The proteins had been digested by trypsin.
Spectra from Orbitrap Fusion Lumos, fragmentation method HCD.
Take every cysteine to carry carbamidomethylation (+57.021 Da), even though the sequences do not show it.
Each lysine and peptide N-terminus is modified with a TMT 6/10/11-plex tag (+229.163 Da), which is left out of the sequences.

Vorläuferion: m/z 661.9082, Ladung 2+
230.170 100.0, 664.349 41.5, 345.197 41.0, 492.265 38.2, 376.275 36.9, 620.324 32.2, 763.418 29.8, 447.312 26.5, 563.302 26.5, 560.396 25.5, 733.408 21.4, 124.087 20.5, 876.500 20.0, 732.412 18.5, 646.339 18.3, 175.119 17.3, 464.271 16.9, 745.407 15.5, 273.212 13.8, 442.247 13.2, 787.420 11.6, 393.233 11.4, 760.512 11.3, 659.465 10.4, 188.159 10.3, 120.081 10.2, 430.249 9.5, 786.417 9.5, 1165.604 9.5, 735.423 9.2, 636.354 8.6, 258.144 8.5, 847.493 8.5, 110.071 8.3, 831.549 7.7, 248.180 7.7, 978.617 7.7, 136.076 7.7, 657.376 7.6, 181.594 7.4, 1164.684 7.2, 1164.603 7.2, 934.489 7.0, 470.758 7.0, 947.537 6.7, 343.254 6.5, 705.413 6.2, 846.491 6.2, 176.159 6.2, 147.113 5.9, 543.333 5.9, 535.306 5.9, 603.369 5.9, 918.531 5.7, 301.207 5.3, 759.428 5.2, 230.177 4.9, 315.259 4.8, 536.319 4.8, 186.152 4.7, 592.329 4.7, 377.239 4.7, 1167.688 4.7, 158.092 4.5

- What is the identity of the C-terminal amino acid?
  K = lysine.

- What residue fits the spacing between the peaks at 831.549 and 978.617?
  With a residue mass of 147.068, phenylalanine (F) matches the gap of 147.068.

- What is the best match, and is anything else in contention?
  DFATVLAK (firm, 99%)

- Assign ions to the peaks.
  - 120.081: F immonium
- 230.170: whole tag
- 345.197: b1
- 376.275: y1
- 447.312: y2
- 464.271: a2
- 492.265: b2
- 535.306: a3
- 560.396: y3
- 563.302: b3
- 636.354: a4
- 646.339: b4-H2O
- 659.465: y4
- 664.349: b4
- 735.423: a5
- 745.407: b5-H2O
- 760.512: y5
- 763.418: b5
- 831.549: y6
- 876.500: b6
- 947.537: b7
- 978.617: y7
Looks chimeric with: AELNEFLTR [z=2] - y1 175.119, b2 430.249, y4 536.319, b3 543.333, b4 657.376, b5 786.417